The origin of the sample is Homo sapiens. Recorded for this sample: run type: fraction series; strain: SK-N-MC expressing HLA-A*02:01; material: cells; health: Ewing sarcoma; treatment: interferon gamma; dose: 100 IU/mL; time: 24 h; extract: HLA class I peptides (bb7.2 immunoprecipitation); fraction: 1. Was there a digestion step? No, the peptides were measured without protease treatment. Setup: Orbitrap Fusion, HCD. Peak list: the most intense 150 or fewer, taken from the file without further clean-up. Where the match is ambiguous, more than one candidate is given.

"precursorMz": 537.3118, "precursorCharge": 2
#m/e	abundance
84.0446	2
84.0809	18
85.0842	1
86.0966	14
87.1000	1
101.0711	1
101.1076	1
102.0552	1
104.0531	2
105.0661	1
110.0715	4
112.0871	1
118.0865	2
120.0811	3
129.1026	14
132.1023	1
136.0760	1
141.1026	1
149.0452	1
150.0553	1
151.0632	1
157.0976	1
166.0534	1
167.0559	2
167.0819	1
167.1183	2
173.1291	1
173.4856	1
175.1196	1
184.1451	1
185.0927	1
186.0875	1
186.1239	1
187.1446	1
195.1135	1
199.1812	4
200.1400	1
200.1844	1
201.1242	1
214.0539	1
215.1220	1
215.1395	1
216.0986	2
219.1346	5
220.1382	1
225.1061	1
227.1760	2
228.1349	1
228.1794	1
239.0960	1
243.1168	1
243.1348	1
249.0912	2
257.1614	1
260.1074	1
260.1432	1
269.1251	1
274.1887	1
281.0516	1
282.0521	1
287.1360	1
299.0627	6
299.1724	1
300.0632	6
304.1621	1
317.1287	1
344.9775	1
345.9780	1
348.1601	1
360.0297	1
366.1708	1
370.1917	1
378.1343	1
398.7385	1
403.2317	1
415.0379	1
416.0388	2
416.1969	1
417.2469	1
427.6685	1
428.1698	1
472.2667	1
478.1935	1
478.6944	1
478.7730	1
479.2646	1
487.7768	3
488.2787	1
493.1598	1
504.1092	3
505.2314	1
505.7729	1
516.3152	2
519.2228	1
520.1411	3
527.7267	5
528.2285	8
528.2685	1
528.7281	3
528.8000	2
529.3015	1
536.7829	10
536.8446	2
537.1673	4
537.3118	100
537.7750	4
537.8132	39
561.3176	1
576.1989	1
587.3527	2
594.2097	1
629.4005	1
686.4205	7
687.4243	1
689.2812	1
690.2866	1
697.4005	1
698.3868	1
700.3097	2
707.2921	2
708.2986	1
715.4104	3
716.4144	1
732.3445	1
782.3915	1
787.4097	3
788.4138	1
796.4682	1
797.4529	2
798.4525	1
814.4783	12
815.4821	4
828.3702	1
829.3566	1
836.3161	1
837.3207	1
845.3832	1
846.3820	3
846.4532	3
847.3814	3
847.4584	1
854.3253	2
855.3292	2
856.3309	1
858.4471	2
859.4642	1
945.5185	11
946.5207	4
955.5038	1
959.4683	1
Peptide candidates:
#1 KMQGLLERV, 99%
Elemental formula: C46H84N14O13S
Theoretical neutral mass: 1072.6063 Da
Share of listed intensity explained: 56%
Bond coverage: 8 of 8
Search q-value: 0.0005
Measured neutral mass: 1072.609 Da
What each peak is:
imm E-H2O	84.0446
imm K-NH3	84.0809
imm K-NH3 isotope	85.0842
imm L/I	86.0966
imm L/I isotope	87.1000
imm Q	101.0711
a1+	101.1076
imm E	102.0552
imm M	104.0531
imm R-NH3	112.0871
y1+	118.0865
b2-NH3+	243.1168
y2-NH3+	257.1614
b2+	260.1432
y2+	274.1887
int. QGL	299.1724
int. MQG	317.1287
b3-H2O+	370.1917
y7-H2O++	398.7385
y3+	403.2317
b8++	478.7730
y4+	516.3152
precursor-NH3++	528.8000
precursor-NH3++ isotope	529.3015
precursor++	537.3118
precursor++ isotope	537.8132
y5+	629.4005
y6+	686.4205
y6+ isotope	687.4243
y7-H2O+	796.4682
y7-NH3+	797.4529
y7-NH3+ isotope	798.4525
y7+	814.4783
y7+ isotope	815.4821
y8+	945.5185
y8+ isotope	946.5207